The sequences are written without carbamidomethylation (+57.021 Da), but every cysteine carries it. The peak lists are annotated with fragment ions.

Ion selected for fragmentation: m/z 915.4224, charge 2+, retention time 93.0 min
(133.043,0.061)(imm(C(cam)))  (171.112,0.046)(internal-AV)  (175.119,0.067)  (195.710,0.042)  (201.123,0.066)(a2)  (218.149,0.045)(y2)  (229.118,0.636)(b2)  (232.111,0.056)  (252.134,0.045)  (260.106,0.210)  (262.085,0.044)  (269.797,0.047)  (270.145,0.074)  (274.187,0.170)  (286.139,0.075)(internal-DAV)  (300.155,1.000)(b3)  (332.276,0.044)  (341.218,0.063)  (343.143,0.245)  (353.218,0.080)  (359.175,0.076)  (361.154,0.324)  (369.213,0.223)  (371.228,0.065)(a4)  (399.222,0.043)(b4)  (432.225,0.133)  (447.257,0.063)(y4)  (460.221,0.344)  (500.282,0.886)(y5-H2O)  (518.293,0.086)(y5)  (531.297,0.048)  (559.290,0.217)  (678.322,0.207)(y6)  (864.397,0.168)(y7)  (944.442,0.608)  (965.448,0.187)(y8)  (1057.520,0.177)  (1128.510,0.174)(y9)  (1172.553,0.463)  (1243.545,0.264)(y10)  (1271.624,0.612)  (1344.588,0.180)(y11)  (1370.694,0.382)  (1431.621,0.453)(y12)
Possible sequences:
1) IDAVSTDYTWCATQAK [99%]
Molecular formula: C79H120N20O28S
Precursor mass error: +0.0 ppm
Matched intensity: 50%
From protein: Extracellular solute-binding protein, family 3 (NAMH_0588, B9L8P6)
Residues: 178-193
Precursor neutral mass: 1828.830 Da
Residues whose order the peaks leave open: I1-D2, T13-Q14, A15-K16
Probable second peptide in the scan: VTCVVVDISQNDPEVR [z=2] - y1 175.119, y2 274.187, b3 361.154, b4 460.221, b5 559.290, y8 944.442, y9 1057.520, y10 1172.553, y11 1271.624, y12 1370.694

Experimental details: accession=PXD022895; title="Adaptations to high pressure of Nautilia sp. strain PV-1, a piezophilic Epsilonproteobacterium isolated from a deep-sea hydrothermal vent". Organism(s): Nautilia sp. PV-1. Sample conditions: strain: PV-1; material: cells; genome: NZ_CP026530. enzyme=trypsin. Run on Q Exactive HF.